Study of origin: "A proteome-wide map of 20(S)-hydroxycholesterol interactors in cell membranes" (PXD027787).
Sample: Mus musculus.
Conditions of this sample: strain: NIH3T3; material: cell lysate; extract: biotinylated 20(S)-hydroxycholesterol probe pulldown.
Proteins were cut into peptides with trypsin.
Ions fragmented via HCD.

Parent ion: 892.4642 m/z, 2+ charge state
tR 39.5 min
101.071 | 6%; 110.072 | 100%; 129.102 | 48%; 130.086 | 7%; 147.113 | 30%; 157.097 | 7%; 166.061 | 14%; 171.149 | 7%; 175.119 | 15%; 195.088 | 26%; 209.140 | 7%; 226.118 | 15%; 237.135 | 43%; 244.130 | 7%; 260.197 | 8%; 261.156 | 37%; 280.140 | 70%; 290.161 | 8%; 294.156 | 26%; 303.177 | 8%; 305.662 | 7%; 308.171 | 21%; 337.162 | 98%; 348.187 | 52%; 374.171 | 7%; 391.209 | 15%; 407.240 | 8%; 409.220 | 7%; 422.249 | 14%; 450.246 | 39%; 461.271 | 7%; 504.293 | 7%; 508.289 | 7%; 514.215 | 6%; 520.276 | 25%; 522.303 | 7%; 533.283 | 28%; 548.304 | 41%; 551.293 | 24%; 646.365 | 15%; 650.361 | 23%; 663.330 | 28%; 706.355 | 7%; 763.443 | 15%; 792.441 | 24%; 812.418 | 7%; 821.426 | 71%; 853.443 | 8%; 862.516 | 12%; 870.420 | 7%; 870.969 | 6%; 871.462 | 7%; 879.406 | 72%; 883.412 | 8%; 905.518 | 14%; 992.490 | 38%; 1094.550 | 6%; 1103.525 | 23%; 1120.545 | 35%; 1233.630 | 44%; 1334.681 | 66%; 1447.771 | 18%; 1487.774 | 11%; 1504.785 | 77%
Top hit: [Carbamyl]-VHGLTLQISEDSLSNK
Estimated probability: 90%
Formula: C75H126N22O28 | Precursor mass error: +1.5 ppm | Bonds covered: 14 of 15 | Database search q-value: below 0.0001 | Protein's organism: Mus musculus | Neutral mass: 1782.914 Da | Stretches of unproven order: S9-E10
Ion assignments:
y1 147.113
y2 261.156
y3 348.187
y4 461.271
y5 548.304
y6 663.330
y8 879.406
y9 992.490
y10 1120.545
y11 1233.630
y12 1334.681
y13 1447.771
y14 1504.785
y15++ 821.426
b2 280.140
b3 337.162
b4 450.246
b5 551.293
b7 792.441
b8 905.518
y1-H2O 129.102
y1-NH3 130.086
y2-NH3 244.130
y10-NH3 1103.525
y15-H2O++ 812.418
b5-H2O 533.283
b6-H2O 646.365
a4 422.249
int(HG) 195.088
int(HGL) 308.171
int(HGLT) 409.220
Q immonium 101.071
H immonium 110.072